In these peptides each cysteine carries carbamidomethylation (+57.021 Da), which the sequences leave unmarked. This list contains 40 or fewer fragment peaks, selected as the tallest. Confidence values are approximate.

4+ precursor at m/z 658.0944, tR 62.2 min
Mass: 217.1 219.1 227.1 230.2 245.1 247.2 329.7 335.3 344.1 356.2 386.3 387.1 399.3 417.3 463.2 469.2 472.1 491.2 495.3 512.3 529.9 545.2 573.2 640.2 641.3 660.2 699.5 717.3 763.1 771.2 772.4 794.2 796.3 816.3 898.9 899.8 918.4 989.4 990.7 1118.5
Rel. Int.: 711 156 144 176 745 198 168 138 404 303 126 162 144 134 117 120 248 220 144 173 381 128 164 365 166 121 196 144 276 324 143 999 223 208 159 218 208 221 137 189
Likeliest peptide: PFVFITKPIPEEIEAFIGEHCR (confidence 99%)
Calculated monoisotopic mass: 2628.3410 Da
Matched intensity: 70%
Backbone bonds with an ion: 11 of 21
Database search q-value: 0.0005
Precursor neutral mass: 2628.348 Da
Residues whose order the peaks leave open: P1-F2, I5-K7, P8-I9, P10-I13, G18-E19, H20-R22
Labelled peaks:
m/z 472.1: y3
m/z 329.7: y5 2+
m/z 771.2: y6
m/z 386.3: y6 2+
m/z 918.4: y7
m/z 989.4: y8
m/z 495.3: y8 2+
m/z 1118.5: y9
m/z 794.2: y13 2+
m/z 529.9: y13 3+
m/z 898.9: y15 2+
m/z 763.1: y19 3+
m/z 245.1: b2
m/z 344.1: b3
m/z 491.2: b4
m/z 417.3: b7 2+
m/z 640.2: y5-H2O
m/z 227.1: b2-H2O
m/z 816.3: b7-NH3
m/z 217.1: a2
m/z 463.2: a4
m/z 641.3: y5-H2O isotope
m/z 772.4: y6 isotope

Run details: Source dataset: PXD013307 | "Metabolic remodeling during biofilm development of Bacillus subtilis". Sampled organism(s): Bacillus subtilis subsp. subtilis NCIB 3610 = ATCC 6051 = DSM 10. Conditions of this sample: strain: NCIB 3610; material: pellicle biofilm cells; time: 32 h. Digestion was done with trypsin. Method used for fragmentation: HCD. Fragment tolerance: 0.5 m/z.